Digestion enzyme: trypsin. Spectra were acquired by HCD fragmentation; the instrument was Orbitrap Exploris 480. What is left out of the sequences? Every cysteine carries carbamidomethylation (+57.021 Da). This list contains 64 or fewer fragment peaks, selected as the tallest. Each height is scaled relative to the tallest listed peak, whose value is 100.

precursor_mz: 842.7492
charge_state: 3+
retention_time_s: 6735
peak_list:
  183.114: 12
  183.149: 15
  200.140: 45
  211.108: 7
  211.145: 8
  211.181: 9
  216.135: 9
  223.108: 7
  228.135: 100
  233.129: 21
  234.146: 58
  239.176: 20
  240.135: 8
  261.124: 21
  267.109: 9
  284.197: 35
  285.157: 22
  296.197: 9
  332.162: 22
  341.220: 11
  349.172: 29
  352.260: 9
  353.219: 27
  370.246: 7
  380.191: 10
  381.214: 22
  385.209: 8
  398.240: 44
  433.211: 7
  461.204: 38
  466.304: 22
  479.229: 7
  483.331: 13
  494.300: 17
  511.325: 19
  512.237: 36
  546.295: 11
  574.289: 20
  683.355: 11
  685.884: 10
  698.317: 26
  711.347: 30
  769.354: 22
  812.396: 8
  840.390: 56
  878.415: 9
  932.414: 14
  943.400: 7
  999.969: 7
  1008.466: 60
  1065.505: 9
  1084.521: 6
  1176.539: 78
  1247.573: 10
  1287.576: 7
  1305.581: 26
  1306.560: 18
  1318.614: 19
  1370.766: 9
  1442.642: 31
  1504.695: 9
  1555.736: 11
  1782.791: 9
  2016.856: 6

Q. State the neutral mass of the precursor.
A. In daltons, 2525.226, from (m/z − 1.00728) × 3.

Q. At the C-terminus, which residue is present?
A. The residue is lysine (K).

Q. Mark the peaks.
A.
234.146	y2
349.172	y3
512.237	y4
698.317	y5
769.354	y6
932.414	y7
1176.539	y9
1305.581	y10
1442.642	y11
1555.736	y12
878.415	y14^2+
1008.466	y16^2+
284.197	b3
398.240	b4
511.325	b5
216.135	y2-H2O
1287.576	y10-H2O
381.214	b4-NH3
494.300	b5-NH3
370.246	a4
483.331	a5
183.149	internal IP-CO
200.140	internal LN-CO
211.145	internal IP
228.135	internal LN
233.129	internal PY-CO
261.124	internal PY
267.109	internal HE
332.162	internal PYA
341.220	internal LLN
380.191	internal ELH
461.204	internal PYAE
479.229	internal PFYA
574.289	internal PYAEL
711.347	internal PYAELH

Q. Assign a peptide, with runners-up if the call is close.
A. GLLNIPYAELHEPFYAWYDSK
Match probability: 0.99